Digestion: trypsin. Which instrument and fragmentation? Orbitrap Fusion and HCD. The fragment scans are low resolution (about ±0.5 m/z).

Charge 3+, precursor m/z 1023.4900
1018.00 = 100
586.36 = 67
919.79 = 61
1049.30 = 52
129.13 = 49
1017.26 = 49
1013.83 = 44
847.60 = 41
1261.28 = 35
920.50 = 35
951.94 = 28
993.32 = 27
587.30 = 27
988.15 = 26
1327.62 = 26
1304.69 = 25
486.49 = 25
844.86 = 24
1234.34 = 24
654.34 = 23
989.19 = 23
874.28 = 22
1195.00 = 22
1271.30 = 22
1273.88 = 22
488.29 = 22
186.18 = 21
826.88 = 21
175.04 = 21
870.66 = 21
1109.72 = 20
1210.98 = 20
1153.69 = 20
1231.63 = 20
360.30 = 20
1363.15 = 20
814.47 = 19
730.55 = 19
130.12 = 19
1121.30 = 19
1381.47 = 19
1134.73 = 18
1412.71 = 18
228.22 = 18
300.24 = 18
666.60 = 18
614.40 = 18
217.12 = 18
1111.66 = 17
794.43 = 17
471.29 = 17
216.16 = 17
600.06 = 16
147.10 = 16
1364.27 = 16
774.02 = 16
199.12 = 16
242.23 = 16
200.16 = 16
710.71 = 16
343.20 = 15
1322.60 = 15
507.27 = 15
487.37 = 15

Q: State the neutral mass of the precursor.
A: The calculation (m/z − 1.00728) × 3 returns 3067.448 Da.

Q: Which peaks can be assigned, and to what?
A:
* 147.10 = y1 +K
* 360.30 = y3 +NV
* 507.27 = y4 +F
* 654.34 = y5 +F
* 993.32 = y8 +HSD
* 1121.30 = y9 +K
* 1234.34 = y10 +L
* 844.86 = y14²⁺
* 1210.98 = y20²⁺
* 1261.28 = y21²⁺ +T
* 1304.69 = y22²⁺ +S
* 217.12 = b2 +ES
* 1381.47 = b12
* 129.13 = y1-H2O
* 1017.26 = parent-H2O³⁺

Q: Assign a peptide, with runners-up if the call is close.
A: ESEDSTDFNDKILNEPLKHSDFFNVK (confidence 0.99)

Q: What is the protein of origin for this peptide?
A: Small ribosomal subunit protein uS2m (MRPS2, Q9Y399), residues 51 to 76.

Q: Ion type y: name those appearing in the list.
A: y1, y3, y4, y5, y8, y9, y10, y14, y20, y21 and y22.

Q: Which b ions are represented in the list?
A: b2 and b12.